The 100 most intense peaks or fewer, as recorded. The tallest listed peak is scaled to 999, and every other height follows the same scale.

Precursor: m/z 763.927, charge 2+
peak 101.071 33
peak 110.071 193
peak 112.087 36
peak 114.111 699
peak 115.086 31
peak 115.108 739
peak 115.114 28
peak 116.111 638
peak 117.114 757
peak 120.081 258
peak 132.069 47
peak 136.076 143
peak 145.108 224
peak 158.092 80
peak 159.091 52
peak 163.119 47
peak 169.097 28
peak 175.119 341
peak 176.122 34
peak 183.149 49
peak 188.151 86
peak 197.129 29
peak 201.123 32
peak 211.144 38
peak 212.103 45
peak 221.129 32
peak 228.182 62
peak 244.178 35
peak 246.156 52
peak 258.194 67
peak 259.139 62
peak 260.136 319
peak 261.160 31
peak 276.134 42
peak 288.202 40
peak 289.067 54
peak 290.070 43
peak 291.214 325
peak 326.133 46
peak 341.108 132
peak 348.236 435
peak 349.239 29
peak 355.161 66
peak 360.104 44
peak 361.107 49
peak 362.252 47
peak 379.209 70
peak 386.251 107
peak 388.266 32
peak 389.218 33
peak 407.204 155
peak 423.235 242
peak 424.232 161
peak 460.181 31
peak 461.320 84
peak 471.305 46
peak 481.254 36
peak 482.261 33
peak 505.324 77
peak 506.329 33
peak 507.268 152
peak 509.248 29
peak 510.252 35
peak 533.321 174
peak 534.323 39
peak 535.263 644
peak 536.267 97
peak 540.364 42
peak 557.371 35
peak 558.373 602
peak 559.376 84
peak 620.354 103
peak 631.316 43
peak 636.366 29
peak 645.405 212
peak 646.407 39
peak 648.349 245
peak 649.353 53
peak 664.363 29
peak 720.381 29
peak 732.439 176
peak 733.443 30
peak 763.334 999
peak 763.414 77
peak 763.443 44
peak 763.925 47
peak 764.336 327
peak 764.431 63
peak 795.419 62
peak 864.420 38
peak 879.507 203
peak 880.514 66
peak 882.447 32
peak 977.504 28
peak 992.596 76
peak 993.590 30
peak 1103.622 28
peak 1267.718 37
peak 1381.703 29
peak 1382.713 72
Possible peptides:
#1 [iTRAQ4plex]-DFQLFSSPLGK[iTRAQ4plex] [high]
Molecular formula: C66[13C]6H111N15[15N]2O19
Theoretical neutral mass: 1525.8384 Da
Cleavages seen: 10 of 10
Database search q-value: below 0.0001
Source protein: Serotransferrin (Tf, Q921I1)
Taxon: Mus musculus
Neutral mass: 1525.839 Da
What each peak is:
101.071 → immonium Q
114.111 → reporter ion
115.108 → reporter ion
115.114 → reporter ion
116.111 → reporter ion
117.114 → reporter ion
120.081 → immonium F
145.108 → cleaved tag
183.149 → int. PL-CO
211.144 → int. PL
260.136 → b1
261.160 → int. LF
276.134 → int. FQ
291.214 → y1
348.236 → y2
349.239 → y2 isotope
379.209 → a2
389.218 → int. FQL
407.204 → b2
461.320 → y3
507.268 → a3
535.263 → b3
536.267 → b3 isotope
540.364 → y4-H2O
558.373 → y4
559.376 → y4 isotope
620.354 → a4
631.316 → b4-NH3
645.405 → y5
646.407 → y5 isotope
648.349 → b4
649.353 → b4 isotope
732.439 → y6
733.443 → y6 isotope
763.925 → p 2+
764.431 → p 2+ isotope
795.419 → b5
879.507 → y7
880.514 → y7 isotope
882.447 → b6
992.596 → y8
1103.622 → y9-NH3
1267.718 → y10

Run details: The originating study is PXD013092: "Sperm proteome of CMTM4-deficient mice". The analysed material came from Mus musculus. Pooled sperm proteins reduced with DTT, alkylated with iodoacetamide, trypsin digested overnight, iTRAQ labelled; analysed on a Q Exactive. Recorded for this sample: material: sperm; itraq mix: Cmtm4 knockout and wild type. Proteins were proteolysed with trypsin. Spectrometer: Q Exactive.